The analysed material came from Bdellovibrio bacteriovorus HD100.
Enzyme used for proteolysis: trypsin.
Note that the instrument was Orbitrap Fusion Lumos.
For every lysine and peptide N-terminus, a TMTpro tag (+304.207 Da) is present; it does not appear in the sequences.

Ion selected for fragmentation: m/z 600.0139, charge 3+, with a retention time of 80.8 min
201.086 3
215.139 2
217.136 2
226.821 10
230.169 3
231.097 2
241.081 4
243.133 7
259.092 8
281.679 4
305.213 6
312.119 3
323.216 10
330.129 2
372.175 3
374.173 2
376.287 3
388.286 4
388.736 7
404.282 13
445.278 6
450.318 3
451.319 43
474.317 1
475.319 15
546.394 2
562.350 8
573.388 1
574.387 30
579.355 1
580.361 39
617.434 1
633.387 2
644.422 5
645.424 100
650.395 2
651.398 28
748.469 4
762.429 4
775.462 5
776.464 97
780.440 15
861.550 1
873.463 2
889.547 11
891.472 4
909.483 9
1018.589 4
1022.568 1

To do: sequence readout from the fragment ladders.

Precursor m/z 600.0139, charge 3+, neutral mass 1797.020 Da.

y series, reading in from the C-terminus, initial value water plus a proton (19.018):
y1 451.319: +432.301 = K(+304.21)
y2 580.361: +129.042 = E
y3 651.398: +71.037 = A
y4 780.440: +129.042 = E
y5 909.483: +129.043 = E
y6 1022.568: +113.085 = L/I
From the end of the y ladder to the whole peptide (MH+): 775.46 = an open gap

b series, read from the N-terminus, beginning at a proton (1.007):
b1 404.282: +403.275 = V with the terminal +304.21
b2 475.319: +71.037 = A
b3 574.387: +99.068 = V
b4 645.424: +71.037 = A
b5 776.464: +131.040 = M
b6 889.547: +113.083 = L/I
b7 1018.589: +129.042 = E

Calculated mass 1797.020 Da; matched peptide VAVAMIEEAEK. Telling L from I takes more than these masses.

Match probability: 0.99
Peak assignments: 201.086: internal-EA, 215.139: internal-IE-28, 231.097: internal-EE-28, 241.081: internal-EE-18, 243.133: internal-IE, 259.092: internal-EE, 281.679: y2-18^2, 305.213: intact tag, 312.119: internal-EEA-18, 330.129: internal-EEA, 372.175: internal-IEE, 374.173: internal-MIE, 376.287: a1, 404.282: b1, 451.319: y1, 475.319: b2, 546.394: a3, 562.350: y2-18, 574.387: b3, 580.361: y2, 633.387: y3-18, 645.424: b4, 651.398: y3, 748.469: a5, 762.429: y4-18, 776.464: b5, 780.440: y4, 861.550: a6, 889.547: b6, 891.472: y5-18, 909.483: y5, 1018.589: b7, 1022.568: y6